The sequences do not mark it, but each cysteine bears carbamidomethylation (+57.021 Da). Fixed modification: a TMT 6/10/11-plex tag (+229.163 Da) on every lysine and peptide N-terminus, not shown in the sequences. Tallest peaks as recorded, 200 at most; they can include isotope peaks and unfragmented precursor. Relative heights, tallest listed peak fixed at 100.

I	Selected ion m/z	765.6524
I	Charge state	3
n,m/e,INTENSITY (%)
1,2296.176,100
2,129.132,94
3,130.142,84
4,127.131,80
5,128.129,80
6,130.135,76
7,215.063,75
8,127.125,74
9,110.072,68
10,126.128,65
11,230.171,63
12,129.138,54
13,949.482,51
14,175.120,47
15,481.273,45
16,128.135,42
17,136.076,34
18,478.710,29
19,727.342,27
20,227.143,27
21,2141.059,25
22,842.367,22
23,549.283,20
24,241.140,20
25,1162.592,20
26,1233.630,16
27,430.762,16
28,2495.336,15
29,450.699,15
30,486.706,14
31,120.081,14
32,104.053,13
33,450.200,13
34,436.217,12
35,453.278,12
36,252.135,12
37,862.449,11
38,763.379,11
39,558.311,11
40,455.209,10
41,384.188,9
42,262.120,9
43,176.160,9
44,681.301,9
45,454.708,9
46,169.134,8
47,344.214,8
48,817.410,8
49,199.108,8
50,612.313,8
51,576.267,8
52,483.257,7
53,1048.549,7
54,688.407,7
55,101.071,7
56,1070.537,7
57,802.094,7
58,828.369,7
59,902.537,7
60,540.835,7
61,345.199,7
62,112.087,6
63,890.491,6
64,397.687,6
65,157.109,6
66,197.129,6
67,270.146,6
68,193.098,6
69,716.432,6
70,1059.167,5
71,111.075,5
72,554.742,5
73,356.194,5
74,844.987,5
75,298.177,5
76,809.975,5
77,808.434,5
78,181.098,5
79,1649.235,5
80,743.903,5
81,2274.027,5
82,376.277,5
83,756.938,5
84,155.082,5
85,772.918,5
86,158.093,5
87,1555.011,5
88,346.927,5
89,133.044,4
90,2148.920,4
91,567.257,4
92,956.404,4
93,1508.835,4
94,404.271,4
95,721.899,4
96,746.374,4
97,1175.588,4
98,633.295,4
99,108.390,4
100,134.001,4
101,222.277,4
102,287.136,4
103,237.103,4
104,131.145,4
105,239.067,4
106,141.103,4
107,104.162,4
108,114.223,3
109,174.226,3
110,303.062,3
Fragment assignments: 175.120 is y1; 436.217 is y4; 567.257 is y5; 681.301 is y6; 828.369 is y7; 344.214 is b2; 481.273 is b3; 241.140 is b3^2+; 612.313 is b4; 727.342 is b5; 842.367 is b6; 450.200 is b7^2+; 956.404 is b8; 478.710 is b8^2+; 157.109 is y1-H2O; 158.093 is y1-NH3; 453.278 is a3; 104.053 is imm M; 110.072 is imm H; 112.087 is imm R-NH3; 120.081 is imm F; 136.076 is imm Y; 230.171 is intact tag; 126.128 is tag reporter; 127.125 is tag reporter; 127.131 is tag reporter; 128.129 is tag reporter; 128.135 is tag reporter; 129.132 is tag reporter; 129.138 is tag reporter; 130.135 is tag reporter; 130.142 is tag reporter; 131.145 is tag reporter; 111.075 is imm H isotope
Candidate sequences:
1. GGHMDDGGYSM(ox)NFNMSSSR	confident
Mods: oxidation on M11 | Formula: C89[13C]4H140N27[15N]O34S3 | Mass error: +0.0 ppm | Explained intensity: 59% | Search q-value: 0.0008 | Measured neutral mass: 2293.935 Da

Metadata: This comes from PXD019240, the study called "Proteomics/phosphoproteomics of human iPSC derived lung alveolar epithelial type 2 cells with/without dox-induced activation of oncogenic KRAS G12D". Sample species: Homo sapiens. Experimental condition: strain: iPSC line with NKX2-1 GFP and SFTPC tdTomato reporters; material: iPSC-derived alveolar epithelial type 2 cells; genotype: doxycycline-inducible KRAS G12D in AAVS1; extract: whole proteome; tmt mix: doxycycline vs vehicle. The proteins underwent trypsin digestion. The data come from Q Exactive HF-X. Processing: isotope clusters collapsed and converted to charge 1; other peaks left as measured.